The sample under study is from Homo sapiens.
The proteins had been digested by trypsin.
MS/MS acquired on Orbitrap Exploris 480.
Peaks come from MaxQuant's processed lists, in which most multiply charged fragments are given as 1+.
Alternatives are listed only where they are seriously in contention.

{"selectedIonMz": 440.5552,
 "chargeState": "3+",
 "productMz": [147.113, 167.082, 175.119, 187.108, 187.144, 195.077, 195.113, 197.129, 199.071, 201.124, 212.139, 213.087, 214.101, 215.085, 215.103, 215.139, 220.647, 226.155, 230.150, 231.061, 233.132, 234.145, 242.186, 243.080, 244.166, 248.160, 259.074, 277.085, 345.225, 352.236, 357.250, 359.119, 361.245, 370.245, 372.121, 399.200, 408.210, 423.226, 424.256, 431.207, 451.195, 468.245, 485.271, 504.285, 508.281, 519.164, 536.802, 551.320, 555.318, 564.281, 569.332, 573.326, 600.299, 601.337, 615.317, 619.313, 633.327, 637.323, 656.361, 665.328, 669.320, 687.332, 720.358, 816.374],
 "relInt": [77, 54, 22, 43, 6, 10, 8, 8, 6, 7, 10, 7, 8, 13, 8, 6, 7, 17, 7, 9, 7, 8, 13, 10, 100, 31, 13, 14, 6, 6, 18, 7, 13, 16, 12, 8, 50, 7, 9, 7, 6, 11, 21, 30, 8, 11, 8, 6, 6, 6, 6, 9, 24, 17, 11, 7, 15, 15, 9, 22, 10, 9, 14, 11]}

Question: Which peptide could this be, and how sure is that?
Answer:
- KLQDDSEM[+15.9949]LPK - 99%

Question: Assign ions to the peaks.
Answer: 244.166 y2, 147.113 y1, 504.285 y4, 600.299 b5, 485.271 b4, 357.250 y3, 226.155 y2-H2O, 370.245 b3, 633.327 y5, 720.358 y6, 242.186 b2, 816.374 b7, 615.317 y5-H2O, 468.245 b4-NH3, 669.320 b6-H2O, 687.332 b6, 656.361 y6-CH4SO, 359.119 internal-QDD, 352.236 b3-H2O, 569.332 y5-CH4SO

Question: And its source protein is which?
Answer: Nibrin (NBN, O60934), residues 642 to 652.

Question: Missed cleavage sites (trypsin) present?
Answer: 1, after K1.

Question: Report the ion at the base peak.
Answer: Ion: y2. m/z: 244.166. Corresponds to the last 2 residues (PK), charge 1+.